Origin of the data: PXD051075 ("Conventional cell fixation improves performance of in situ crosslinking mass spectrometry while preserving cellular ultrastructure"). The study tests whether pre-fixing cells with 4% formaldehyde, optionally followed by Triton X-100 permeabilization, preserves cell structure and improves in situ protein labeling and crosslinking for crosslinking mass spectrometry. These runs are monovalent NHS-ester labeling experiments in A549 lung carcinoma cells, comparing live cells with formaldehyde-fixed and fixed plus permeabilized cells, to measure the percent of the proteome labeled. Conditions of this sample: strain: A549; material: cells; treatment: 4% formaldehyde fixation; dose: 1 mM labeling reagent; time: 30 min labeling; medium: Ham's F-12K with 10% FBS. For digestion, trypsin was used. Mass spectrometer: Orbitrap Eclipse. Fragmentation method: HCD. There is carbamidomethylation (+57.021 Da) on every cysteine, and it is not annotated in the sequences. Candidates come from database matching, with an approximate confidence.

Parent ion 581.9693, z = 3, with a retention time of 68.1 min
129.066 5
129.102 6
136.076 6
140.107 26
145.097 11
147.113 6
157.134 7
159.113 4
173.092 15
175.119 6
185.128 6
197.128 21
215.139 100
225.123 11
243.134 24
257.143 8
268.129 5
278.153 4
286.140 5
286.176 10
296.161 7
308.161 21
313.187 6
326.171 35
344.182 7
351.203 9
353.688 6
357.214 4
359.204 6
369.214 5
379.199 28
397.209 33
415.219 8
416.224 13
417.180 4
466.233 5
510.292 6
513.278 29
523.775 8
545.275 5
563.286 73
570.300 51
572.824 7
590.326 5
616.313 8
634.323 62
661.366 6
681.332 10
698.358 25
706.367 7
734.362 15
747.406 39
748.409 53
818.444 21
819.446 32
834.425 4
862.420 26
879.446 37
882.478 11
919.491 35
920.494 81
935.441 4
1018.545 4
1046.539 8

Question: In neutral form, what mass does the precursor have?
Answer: Multiplying (m/z − 1.00728) by 3 gives a neutral mass of 1742.886 Da.

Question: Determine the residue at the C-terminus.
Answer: Arginine (R).

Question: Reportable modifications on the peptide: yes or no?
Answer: Yes, modified as follows: propionylation on K7.

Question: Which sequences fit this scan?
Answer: IRDWYQK[Propionyl]QGPGPSR
Assignment confidence: 90%

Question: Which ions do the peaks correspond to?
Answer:
175.119 y1+
359.204 y3+
416.224 y4+
513.278 y5+
257.143 y5++
570.300 y6+
698.358 y7+
882.478 y8+
734.362 b5+
862.420 b6+
1046.539 b7+
523.775 b7++
616.313 b9++
681.332 y7-NH3+
706.367 a5+
834.425 a6+
1018.545 a7+
136.076 immonium Y

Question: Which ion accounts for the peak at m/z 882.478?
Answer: The peak at m/z 882.478 belongs to y8+, i.e. the last 8 residues (KQGPGPSR), charge 1+.

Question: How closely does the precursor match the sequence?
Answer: Using the theoretical m/z of 581.9690, one obtains an error of +0.5 ppm.

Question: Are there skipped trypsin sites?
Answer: 1 left uncut: after R2.